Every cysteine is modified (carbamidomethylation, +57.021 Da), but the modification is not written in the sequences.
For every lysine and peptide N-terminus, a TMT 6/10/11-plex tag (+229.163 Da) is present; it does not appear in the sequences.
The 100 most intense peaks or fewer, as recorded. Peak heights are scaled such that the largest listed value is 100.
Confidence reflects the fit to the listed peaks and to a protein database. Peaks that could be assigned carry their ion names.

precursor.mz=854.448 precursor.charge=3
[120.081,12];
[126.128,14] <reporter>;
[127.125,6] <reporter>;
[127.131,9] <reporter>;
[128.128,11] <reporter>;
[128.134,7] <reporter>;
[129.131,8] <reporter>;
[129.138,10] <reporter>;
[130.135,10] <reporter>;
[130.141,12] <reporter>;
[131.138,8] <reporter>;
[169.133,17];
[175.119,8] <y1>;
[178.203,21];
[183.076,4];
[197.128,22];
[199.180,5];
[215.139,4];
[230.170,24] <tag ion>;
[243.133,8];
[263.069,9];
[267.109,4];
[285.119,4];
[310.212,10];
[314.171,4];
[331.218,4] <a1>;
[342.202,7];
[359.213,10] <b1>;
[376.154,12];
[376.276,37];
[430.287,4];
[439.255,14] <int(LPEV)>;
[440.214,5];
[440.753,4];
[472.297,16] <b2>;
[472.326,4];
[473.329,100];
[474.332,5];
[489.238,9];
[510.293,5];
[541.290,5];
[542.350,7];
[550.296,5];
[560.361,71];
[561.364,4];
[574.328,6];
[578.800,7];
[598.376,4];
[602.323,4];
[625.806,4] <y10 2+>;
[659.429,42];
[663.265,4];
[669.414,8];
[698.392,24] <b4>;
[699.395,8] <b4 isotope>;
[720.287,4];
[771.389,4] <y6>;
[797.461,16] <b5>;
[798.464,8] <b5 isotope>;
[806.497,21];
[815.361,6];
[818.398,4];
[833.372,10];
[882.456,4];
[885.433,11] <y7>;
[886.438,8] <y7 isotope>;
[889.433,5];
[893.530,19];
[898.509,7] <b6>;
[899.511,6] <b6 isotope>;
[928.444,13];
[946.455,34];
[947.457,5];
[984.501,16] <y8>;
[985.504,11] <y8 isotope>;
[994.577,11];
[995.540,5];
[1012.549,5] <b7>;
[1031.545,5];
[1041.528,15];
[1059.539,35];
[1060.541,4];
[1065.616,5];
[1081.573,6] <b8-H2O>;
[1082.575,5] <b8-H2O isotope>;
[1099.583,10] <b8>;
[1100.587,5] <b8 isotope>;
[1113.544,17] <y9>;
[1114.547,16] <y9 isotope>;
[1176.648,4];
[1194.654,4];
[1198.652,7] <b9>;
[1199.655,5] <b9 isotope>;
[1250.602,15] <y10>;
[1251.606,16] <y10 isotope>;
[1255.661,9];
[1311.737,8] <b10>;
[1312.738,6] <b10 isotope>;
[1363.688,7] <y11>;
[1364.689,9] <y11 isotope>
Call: ELPEVTNSVLHEVNSWVSHR
Conf.: almost certain
Other contenders: -
Chemical formula: C110[13C]4H178N31[15N]O35
Calculated monoisotopic mass: 2560.3237 Da
Matched intensity: 38%
Bond coverage: 14 of 19
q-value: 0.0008
Protein match: Monoglyceride lipase (Mgll, O35678)
Location: 274-293
Species: Mus musculus
Order not shown by the fragments: P3-E4, S15-H19

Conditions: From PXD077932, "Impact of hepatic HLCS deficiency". The sample material stems from Mus musculus. The sample: run type: fraction series; material: liver; genotype: Hlcs floxed; time: 24 h fasted; tmt mix: eGFP-injected control and iCre-injected Hlcs liver knockout; fraction: 8. The peptides come from proteins digested with trypsin. Acquisition details: instrument Orbitrap Fusion Lumos, fragmentation HCD.